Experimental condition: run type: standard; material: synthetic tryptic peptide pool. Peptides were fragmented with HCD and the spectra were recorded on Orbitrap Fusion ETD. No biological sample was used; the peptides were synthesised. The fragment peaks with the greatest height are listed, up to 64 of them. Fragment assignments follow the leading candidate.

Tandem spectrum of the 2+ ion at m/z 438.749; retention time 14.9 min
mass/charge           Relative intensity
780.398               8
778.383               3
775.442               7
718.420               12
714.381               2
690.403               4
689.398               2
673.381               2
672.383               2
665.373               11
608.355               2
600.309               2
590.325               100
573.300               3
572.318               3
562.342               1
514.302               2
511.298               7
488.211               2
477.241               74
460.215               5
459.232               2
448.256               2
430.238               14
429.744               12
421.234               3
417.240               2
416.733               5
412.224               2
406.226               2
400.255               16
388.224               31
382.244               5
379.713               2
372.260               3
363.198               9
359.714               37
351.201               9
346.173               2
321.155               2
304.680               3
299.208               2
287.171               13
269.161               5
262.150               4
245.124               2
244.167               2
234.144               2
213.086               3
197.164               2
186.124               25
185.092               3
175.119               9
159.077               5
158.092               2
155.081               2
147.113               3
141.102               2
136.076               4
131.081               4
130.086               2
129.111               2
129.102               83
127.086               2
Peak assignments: y1 +R at 175.119; y2 +S at 262.150; y3 +T at 363.198; y4 +N at 477.241; y5 +I at 590.325; y6 +K at 718.420; y6++ at 359.714; y7 +G at 775.442; y7++ at 388.224; b2 +TG at 159.077; b3 +K at 287.171; b4 +I at 400.255; b5 +N at 514.302; y1-NH3 at 158.092; y2-NH3 at 245.124; y3-NH3 at 346.173; y4-H2O at 459.232; y4-NH3 at 460.215; y5-H2O at 572.318; y5-NH3 at 573.300; y6-NH3++ at 351.201; y7-NH3++ at 379.713; b3-H2O at 269.161; b4-H2O at 382.244; a2 at 131.081; a4 at 372.260; precursor-H2O++ at 429.744; precursor-NH3++ at 430.238; int GK at 186.124; int GKI at 299.208; imm. R at 129.111
Best candidate: TGKINTSR (high)
Modifications: none
Calculated monoisotopic mass: 875.4825 Da
Share of listed intensity explained: 70%
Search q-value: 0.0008
Specificity: one end was not made by the enzyme
Order not fixed by the main ion series: none